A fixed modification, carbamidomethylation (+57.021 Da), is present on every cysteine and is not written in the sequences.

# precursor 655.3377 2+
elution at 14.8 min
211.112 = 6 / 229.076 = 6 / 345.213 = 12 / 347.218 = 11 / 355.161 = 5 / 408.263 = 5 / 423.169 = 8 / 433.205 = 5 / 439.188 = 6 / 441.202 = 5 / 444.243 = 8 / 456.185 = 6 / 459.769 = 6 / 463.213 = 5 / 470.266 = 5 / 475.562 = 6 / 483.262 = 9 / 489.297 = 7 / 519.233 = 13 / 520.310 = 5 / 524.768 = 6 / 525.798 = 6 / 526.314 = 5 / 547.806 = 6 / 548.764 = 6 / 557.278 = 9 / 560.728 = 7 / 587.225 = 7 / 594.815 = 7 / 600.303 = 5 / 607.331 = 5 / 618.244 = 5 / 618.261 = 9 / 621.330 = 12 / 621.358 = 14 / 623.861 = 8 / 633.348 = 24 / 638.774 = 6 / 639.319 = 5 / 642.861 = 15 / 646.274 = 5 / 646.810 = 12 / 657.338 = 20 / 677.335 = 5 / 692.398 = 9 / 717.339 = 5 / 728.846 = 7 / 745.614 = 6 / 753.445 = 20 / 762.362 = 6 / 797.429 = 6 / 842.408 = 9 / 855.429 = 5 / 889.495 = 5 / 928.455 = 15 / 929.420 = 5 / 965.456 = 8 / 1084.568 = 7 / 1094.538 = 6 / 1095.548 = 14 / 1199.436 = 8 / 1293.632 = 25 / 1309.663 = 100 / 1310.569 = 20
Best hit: SKDDTAAYLPTK
Confidence: 0.90
Chemical formula: C57H92N14O21
Monoisotopic mass: 1308.6561 Da
Error: +3.6 ppm
Bond coverage: 4 of 11
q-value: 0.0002
Protein: HEAT repeat-containing protein 5B (Heatr5b, Q8C547)
Position in protein: 101-112
Organism: Mus musculus
Identified fragments:
345.213  y(3)
621.358  y(5)
646.810  p-NH3 2+
692.398  y(6)
965.456  b(9)
1094.538  y(10)
1309.663  p

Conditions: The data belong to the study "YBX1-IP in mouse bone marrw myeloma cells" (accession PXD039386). The specimen is from Mus musculus. Experimental condition: material: bone marrow myeloma cells; treatment: immunoprecipitation with anti-YBX1 antibody; extract: YBX1 immunoprecipitate, in-gel trypsin digest. Protease: trypsin. Measured on Q Exactive HF (CID).